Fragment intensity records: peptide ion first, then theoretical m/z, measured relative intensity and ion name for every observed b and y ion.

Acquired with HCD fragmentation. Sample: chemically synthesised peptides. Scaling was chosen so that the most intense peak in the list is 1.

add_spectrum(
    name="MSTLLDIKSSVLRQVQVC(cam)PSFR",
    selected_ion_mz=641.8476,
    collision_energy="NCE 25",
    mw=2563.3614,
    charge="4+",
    peaks=[(219.080,0.12,"b(2)"),(253.640,0.02,"y(4)(2+)"),(320.127,0.02,"b(3)"),(433.212,0.02,"b(4)"),(506.272,0.21,"y(4)"),(597.661,0.02,"y(15)(3+)"),(635.356,0.27,"y(16)(3+)"),(661.323,0.04,"b(6)"),(666.303,0.06,"y(5)"),(673.698,0.06,"y(17)(3+)"),(695.375,0.05,"y(11)(2+)"),(711.393,0.22,"y(18)(3+)"),(749.088,0.17,"y(19)(3+)"),(765.371,0.02,"y(6)"),(782.770,0.65,"y(20)(3+)"),(788.425,0.04,"y(13)(2+)"),(811.781,1.00,"y(21)(3+)"),(831.941,0.17,"y(14)(2+)"),(895.988,0.04,"y(15)(2+)"),(900.506,0.06,"b(16)(2+)"),(950.040,0.02,"b(17)(2+)"),(952.530,0.02,"y(16)(2+)"),(1010.044,0.02,"y(17)(2+)")]
)

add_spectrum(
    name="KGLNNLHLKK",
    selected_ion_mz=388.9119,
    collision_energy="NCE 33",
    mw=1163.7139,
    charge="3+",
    peaks=[(147.113,1.00,"y(1)"),(186.124,0.07,"b(2)"),(263.179,0.15,"y(4)(2+)"),(275.208,0.78,"y(2)"),(299.208,0.07,"b(3)"),(376.742,0.07,"y(6)(2+)"),(388.292,0.63,"y(3)"),(389.222,0.19,"b(7)(2+)"),(413.251,0.15,"b(4)"),(433.764,0.26,"y(7)(2+)"),(490.306,0.19,"y(8)(2+)"),(509.811,0.07,"b(9)(2+)"),(518.817,0.56,"y(9)(2+)"),(525.351,0.85,"y(4)"),(527.294,0.26,"b(5)"),(638.435,0.19,"y(5)"),(640.378,0.30,"b(6)"),(752.478,0.33,"y(6)"),(777.437,0.11,"b(7)"),(866.521,0.67,"y(7)"),(890.521,0.11,"b(8)")]
)

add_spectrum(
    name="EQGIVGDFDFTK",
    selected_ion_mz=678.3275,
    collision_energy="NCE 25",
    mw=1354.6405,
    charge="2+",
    peaks=[(147.113,0.02,"y(1)"),(248.160,0.04,"y(2)"),(258.108,0.17,"b(2)"),(315.130,0.13,"b(3)"),(395.229,0.05,"y(3)"),(428.214,0.11,"b(4)"),(464.724,0.03,"y(8)(2+)"),(510.256,0.04,"y(4)"),(527.282,0.04,"b(5)"),(613.806,0.02,"y(11)(2+)"),(657.324,0.10,"y(5)"),(772.351,0.07,"y(6)"),(829.373,0.98,"y(7)"),(928.441,1.00,"y(8)"),(1041.525,0.05,"y(9)"),(1098.547,0.38,"y(10)")]
)

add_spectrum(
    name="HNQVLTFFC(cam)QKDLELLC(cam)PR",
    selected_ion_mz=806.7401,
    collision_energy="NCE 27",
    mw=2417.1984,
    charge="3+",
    peaks=[(175.119,0.26,"y(1)"),(252.109,0.69,"b(2)"),(380.168,0.23,"b(3)"),(432.202,0.38,"y(3)"),(479.236,0.24,"b(4)"),(545.286,0.43,"y(4)"),(572.313,0.20,"y(9)(2+)"),(592.320,0.42,"b(5)"),(636.342,0.24,"y(10)(2+)"),(658.370,0.45,"y(5)"),(693.368,0.38,"b(6)"),(716.358,0.50,"y(11)(2+)"),(759.862,0.42,"b(12)(2+)"),(787.413,0.45,"y(6)"),(789.892,0.34,"y(12)(2+)"),(840.436,0.23,"b(7)"),(863.426,0.27,"y(13)(2+)"),(900.497,0.39,"y(7)"),(913.950,0.41,"y(14)(2+)"),(970.492,0.88,"y(15)(2+)"),(987.505,0.35,"b(8)"),(1015.524,1.00,"y(8)"),(1020.026,0.66,"y(16)(2+)"),(1084.056,0.82,"y(17)(2+)"),(1141.077,0.93,"y(18)(2+)"),(1143.619,0.45,"y(9)"),(1147.535,0.26,"b(9)"),(1271.678,0.23,"y(10)"),(1275.594,0.16,"b(10)")]
)

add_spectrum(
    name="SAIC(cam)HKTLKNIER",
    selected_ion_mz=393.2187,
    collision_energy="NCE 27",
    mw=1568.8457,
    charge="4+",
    peaks=[(159.076,0.22,"b(2)"),(175.119,0.09,"y(1)"),(209.126,0.01,"y(3)(2+)"),(304.162,0.13,"y(2)"),(330.195,0.07,"y(5)(2+)"),(380.228,0.09,"y(9)(3+)"),(385.210,0.03,"b(10)(3+)"),(386.737,0.03,"y(6)(2+)"),(417.246,0.16,"y(3)"),(433.571,0.57,"y(10)(3+)"),(437.261,0.09,"y(7)(2+)"),(465.919,0.08,"b(12)(3+)"),(471.266,1.00,"y(11)(3+)"),(494.945,0.48,"y(12)(3+)"),(501.309,0.13,"y(8)(2+)"),(520.289,0.02,"b(9)(2+)"),(531.289,0.40,"y(4)"),(569.838,0.54,"y(9)(2+)"),(649.854,0.75,"y(10)(2+)"),(659.383,0.10,"y(5)"),(706.396,0.02,"y(11)(2+)"),(772.468,0.04,"y(6)"),(873.515,0.13,"y(7)"),(1001.610,0.05,"y(8)")]
)

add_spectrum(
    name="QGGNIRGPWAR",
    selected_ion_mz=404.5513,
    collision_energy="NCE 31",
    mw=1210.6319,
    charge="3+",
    peaks=[(175.119,0.49,"y(1)"),(246.156,0.28,"y(2)"),(265.148,0.17,"y(4)(2+)"),(342.183,0.03,"b(7)(2+)"),(371.709,0.74,"y(6)(2+)"),(428.251,0.94,"y(7)(2+)"),(432.235,0.36,"y(3)"),(485.272,0.23,"y(8)(2+)"),(513.783,0.64,"y(9)(2+)"),(519.267,0.03,"b(10)(2+)"),(529.288,0.27,"y(4)"),(542.294,1.00,"y(10)(2+)"),(586.310,0.66,"y(5)")]
)

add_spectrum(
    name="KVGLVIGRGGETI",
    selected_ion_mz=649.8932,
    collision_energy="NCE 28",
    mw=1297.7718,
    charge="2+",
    peaks=[(132.102,0.02,"y(1)"),(228.171,0.20,"b(2)"),(233.150,0.08,"y(2)"),(285.192,0.04,"b(3)"),(398.276,0.14,"b(4)"),(497.345,0.19,"b(5)"),(533.822,0.13,"b(11)(2+)"),(584.346,0.24,"b(12)(2+)"),(610.429,0.13,"b(6)"),(689.358,0.38,"y(7)"),(802.442,0.56,"y(8)"),(823.551,0.02,"b(8)"),(901.510,0.51,"y(9)"),(1014.594,0.09,"y(10)"),(1066.637,0.04,"b(11)"),(1071.616,1.00,"y(11)"),(1167.684,0.01,"b(12)"),(1170.684,0.38,"y(12)")]
)

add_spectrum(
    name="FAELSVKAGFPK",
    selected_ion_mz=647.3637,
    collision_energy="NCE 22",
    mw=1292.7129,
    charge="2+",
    peaks=[(147.113,0.11,"y(1)"),(219.113,0.44,"b(2)"),(244.166,0.80,"y(2)"),(348.155,0.64,"b(3)"),(448.255,0.09,"y(4)"),(461.239,0.28,"b(4)"),(473.790,0.33,"y(9)(2+)"),(519.293,0.23,"y(5)"),(538.311,1.00,"y(10)(2+)"),(548.271,0.07,"b(5)"),(573.830,0.37,"y(11)(2+)"),(746.456,0.31,"y(7)"),(775.435,0.21,"b(7)"),(833.488,0.99,"y(8)"),(846.472,0.08,"b(8)"),(946.572,0.37,"y(9)"),(1050.562,0.72,"b(10)"),(1075.615,0.29,"y(10)")]
)

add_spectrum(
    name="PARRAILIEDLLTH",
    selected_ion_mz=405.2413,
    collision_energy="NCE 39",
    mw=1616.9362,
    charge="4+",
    peaks=[(156.077,1.00,"y(1)"),(185.608,0.01,"y(3)(2+)"),(241.153,0.11,"b(4)(2+)"),(257.124,0.44,"y(2)"),(276.672,0.18,"b(5)(2+)"),(325.198,0.04,"b(3)"),(333.214,0.31,"b(6)(2+)"),(370.208,0.21,"y(3)"),(389.756,0.49,"b(7)(2+)"),(446.298,0.18,"b(8)(2+)"),(483.293,0.03,"y(4)"),(510.819,0.19,"b(9)(2+)"),(552.336,0.02,"b(5)"),(568.333,0.35,"b(10)(2+)"),(569.329,0.04,"y(10)(2+)"),(598.320,0.02,"y(5)"),(665.421,0.04,"b(6)"),(778.505,0.05,"b(7)")]
)

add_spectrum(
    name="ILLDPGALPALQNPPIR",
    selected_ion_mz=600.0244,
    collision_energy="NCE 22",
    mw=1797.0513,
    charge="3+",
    peaks=[(175.119,0.09,"y(1)"),(227.175,1.00,"b(2)"),(241.658,0.11,"y(4)(2+)"),(298.679,0.07,"y(5)(2+)"),(340.259,0.46,"b(3)"),(362.709,0.07,"y(6)(2+)"),(385.256,0.04,"y(3)"),(419.251,0.04,"y(7)(2+)"),(455.286,0.22,"b(4)"),(482.309,0.64,"y(4)"),(503.296,0.96,"y(9)(2+)"),(559.838,0.13,"y(10)(2+)"),(596.352,0.51,"y(5)"),(672.393,0.37,"y(13)(2+)"),(680.398,0.50,"b(7)"),(724.410,0.34,"y(6)"),(729.907,0.09,"y(14)(2+)"),(786.449,0.09,"y(15)(2+)"),(793.482,0.59,"b(8)"),(837.494,0.09,"y(7)"),(842.991,0.03,"y(16)(2+)"),(908.531,0.05,"y(8)"),(961.572,0.29,"b(10)"),(1005.584,0.36,"y(9)"),(1074.656,0.11,"b(11)"),(1202.714,0.03,"b(12)"),(1316.757,0.04,"b(13)")]
)